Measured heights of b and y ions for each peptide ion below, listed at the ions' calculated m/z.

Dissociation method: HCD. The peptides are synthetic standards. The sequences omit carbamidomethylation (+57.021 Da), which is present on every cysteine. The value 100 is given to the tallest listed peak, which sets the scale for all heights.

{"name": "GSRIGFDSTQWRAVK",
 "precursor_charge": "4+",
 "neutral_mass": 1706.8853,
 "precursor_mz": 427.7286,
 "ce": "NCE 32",
 "ms2": [[145.061, 9, "b2"], [147.113, 67, "y1"], [236.137, 3, "b5²⁺"], [237.163, 3, "y4²⁺"], [246.181, 9, "y2"], [301.162, 69, "b3"], [309.672, 3, "b6²⁺"], [317.218, 8, "y3"], [330.203, 7, "y5²⁺"], [367.185, 3, "b7²⁺"], [394.232, 21, "y6²⁺"], [414.246, 29, "b4"], [444.756, 45, "y7²⁺"], [471.267, 100, "b5"], [473.319, 16, "y4"], [488.272, 72, "y8²⁺"], [521.951, 4, "y13³⁺"], [525.254, 4, "b10²⁺"], [545.786, 76, "y9²⁺"], [550.962, 5, "y14³⁺"], [618.336, 28, "b6"], [619.320, 13, "y10²⁺"], [647.831, 3, "y11²⁺"], [659.399, 66, "y5"], [696.344, 3, "b12²⁺"], [733.363, 19, "b7"], [787.457, 51, "y6"], [820.395, 2, "b8"], [888.505, 11, "y7"], [975.537, 5, "y8"], [1090.564, 3, "y9"]]}

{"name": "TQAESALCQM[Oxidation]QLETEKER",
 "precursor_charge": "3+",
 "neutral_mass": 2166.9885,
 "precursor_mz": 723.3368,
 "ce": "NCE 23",
 "ms2": [[175.119, 1, "y1"], [230.114, 41, "b2"], [301.151, 9, "b3"], [304.162, 1, "y2"], [430.193, 5, "b4"], [432.257, 1, "y3"], [452.740, 1, "y7²⁺"], [517.225, 1, "b5"], [588.262, 2, "b6"], [590.287, 1, "y9²⁺"], [654.317, 2, "y10²⁺"], [662.347, 1, "y5"], [701.346, 1, "b7"], [734.332, 7, "y11²⁺"], [790.874, 10, "y12²⁺"], [791.389, 7, "y6"], [826.393, 7, "y13²⁺"], [869.909, 23, "y14²⁺"], [904.473, 1, "y7"], [934.430, 22, "y15²⁺"], [969.948, 100, "y16²⁺"], [1032.532, 1, "y8"], [1033.978, 1, "y17²⁺"], [1307.626, 1, "y10"]]}

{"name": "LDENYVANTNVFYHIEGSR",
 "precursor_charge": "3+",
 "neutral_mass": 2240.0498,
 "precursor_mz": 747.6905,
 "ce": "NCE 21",
 "ms2": [[229.118, 15, "b2"], [358.161, 12, "b3"], [472.204, 6, "b4"], [504.749, 5, "y8²⁺"], [561.299, 4, "y5"], [611.304, 6, "y10²⁺"], [635.267, 19, "b5"], [661.828, 8, "y11²⁺"], [718.849, 29, "y12²⁺"], [734.336, 11, "b6"], [754.368, 100, "y13²⁺"], [803.902, 86, "y14²⁺"], [861.421, 4, "y7"], [885.434, 25, "y15²⁺"], [942.455, 24, "y16²⁺"], [1006.977, 18, "y17²⁺"], [1008.490, 10, "y8"], [1064.490, 10, "y18²⁺"]]}

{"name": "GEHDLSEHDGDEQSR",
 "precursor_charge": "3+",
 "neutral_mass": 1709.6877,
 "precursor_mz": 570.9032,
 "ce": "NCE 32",
 "ms2": [[175.119, 7, "y1"], [187.071, 10, "b2"], [324.130, 20, "b3"], [390.210, 11, "y3"], [453.191, 20, "b8²⁺"], [472.197, 61, "y8²⁺"], [510.704, 35, "b9²⁺"], [519.252, 38, "y4"], [536.718, 8, "y9²⁺"], [552.241, 20, "b5"], [580.234, 32, "y10²⁺"], [596.729, 12, "b11²⁺"], [634.279, 16, "y5"], [636.776, 32, "y11²⁺"], [639.273, 12, "b6"], [691.301, 93, "y6"], [694.290, 83, "y12²⁺"], [762.819, 45, "y13²⁺"], [768.316, 20, "b7"], [806.328, 100, "y7"], [943.386, 14, "y8"]]}

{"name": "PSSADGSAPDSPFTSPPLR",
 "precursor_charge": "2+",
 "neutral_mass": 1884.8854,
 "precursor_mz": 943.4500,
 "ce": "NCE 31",
 "ms2": [[175.119, 10, "y1"], [185.092, 9, "b2"], [272.124, 9, "b3"], [343.161, 9, "b4"], [385.256, 5, "y3"], [458.188, 32, "b5"], [482.309, 47, "y4"], [515.210, 5, "b6"], [569.341, 15, "y5"], [602.242, 6, "b7"], [607.314, 5, "y11²⁺"], [642.833, 3, "y12²⁺"], [670.388, 10, "y6"], [673.279, 11, "b8"], [817.457, 2, "y7"], [885.358, 7, "b10"], [914.509, 31, "y8"], [972.391, 5, "b11"], [1001.541, 38, "y9"], [1116.568, 6, "y10"], [1213.621, 100, "y11"], [1284.658, 21, "y12"], [1371.690, 8, "y13"], [1428.712, 17, "y14"], [1543.739, 8, "y15"]]}

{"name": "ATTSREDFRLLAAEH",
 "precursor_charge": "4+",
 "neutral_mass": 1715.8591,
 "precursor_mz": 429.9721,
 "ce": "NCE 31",
 "ms2": [[156.077, 100, "y1"], [173.092, 13, "b2"], [214.100, 1, "y4²⁺"], [270.642, 1, "y5²⁺"], [285.119, 5, "y2"], [356.156, 4, "y3"], [405.235, 1, "y7²⁺"], [427.194, 5, "y4"], [430.898, 1, "b11³⁺"], [452.905, 1, "y11³⁺"], [478.769, 93, "y8²⁺"], [481.916, 13, "y12³⁺"], [515.599, 57, "y13³⁺"], [517.273, 2, "b5"], [536.283, 2, "y9²⁺"], [540.278, 3, "y5"], [549.281, 33, "y14³⁺"], [600.804, 1, "y10²⁺"], [645.844, 3, "b11²⁺"], [653.362, 2, "y6"], [681.362, 15, "b12²⁺"], [716.881, 1, "b13²⁺"]]}

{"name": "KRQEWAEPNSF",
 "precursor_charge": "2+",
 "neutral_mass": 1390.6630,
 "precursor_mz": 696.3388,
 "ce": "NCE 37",
 "ms2": [[166.086, 24, "y1"], [253.118, 21, "y2"], [285.203, 8, "b2"], [364.696, 2, "b5²⁺"], [367.161, 6, "y3"], [400.214, 5, "b6²⁺"], [413.262, 3, "b3"], [464.214, 27, "y4"], [464.735, 9, "b7²⁺"], [513.262, 8, "b8²⁺"], [542.305, 24, "b4"], [570.283, 3, "b9²⁺"], [613.799, 1, "b10²⁺"], [728.384, 16, "b5"], [799.421, 32, "b6"], [928.464, 100, "b7"], [1025.516, 2, "b8"], [1139.559, 9, "b9"], [1226.591, 1, "b10"]]}

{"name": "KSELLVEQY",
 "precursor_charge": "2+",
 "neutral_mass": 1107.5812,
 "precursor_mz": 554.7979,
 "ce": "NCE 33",
 "ms2": [[182.081, 100, "y1"], [216.134, 6, "b2"], [286.176, 1, "b5²⁺"], [310.140, 24, "y2"], [335.710, 3, "b6²⁺"], [345.177, 11, "b3"], [400.232, 2, "b7²⁺"], [439.182, 4, "y3"], [458.261, 25, "b4"], [538.251, 3, "y4"], [571.345, 83, "b5"], [651.335, 1, "y5"], [670.413, 88, "b6"], [799.456, 38, "b7"], [927.515, 18, "b8"]]}